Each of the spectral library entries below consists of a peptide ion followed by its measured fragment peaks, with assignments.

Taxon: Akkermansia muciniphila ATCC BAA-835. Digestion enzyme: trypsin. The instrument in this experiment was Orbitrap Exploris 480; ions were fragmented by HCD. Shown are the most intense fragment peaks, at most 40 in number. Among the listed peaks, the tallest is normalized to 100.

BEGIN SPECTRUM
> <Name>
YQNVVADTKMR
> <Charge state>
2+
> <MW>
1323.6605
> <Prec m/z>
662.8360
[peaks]
101.107 (6.9%) immonium K
110.071 (6.0%)
129.102 (84.8%)
136.076 (27.4%) immonium Y
147.113 (5.4%)
175.118 (4.2%) y1+
181.097 (15.0%)
186.123 (6.5%)
197.165 (10.6%)
204.134 (8.4%)
224.175 (5.2%)
242.186 (7.8%)
275.102 (5.6%) b2-NH3+
292.129 (23.4%) b2+
406.172 (14.8%) b3+
414.235 (11.3%)
477.247 (4.1%) a4+
505.241 (6.3%) b4+
535.303 (10.5%) y4+
572.794 (5.9%) y10-NH3++
614.351 (4.9%)
645.312 (4.1%)
650.328 (7.7%) y5+
654.278 (15.5%)
654.772 (19.7%)
655.193 (6.1%)
712.221 (30.4%)
721.366 (27.7%) y6+
820.434 (45.4%) y7+
825.301 (11.4%)
912.337 (36.1%)
919.505 (13.9%) y8+
1016.521 (5.5%) y9-NH3+
1027.365 (11.6%)
1033.547 (43.5%) y9+
1066.374 (6.9%)
1084.385 (100.0%)
1122.432 (5.7%)
1179.455 (11.5%)
1197.469 (65.4%)
END SPECTRUM
Match confidence: 99%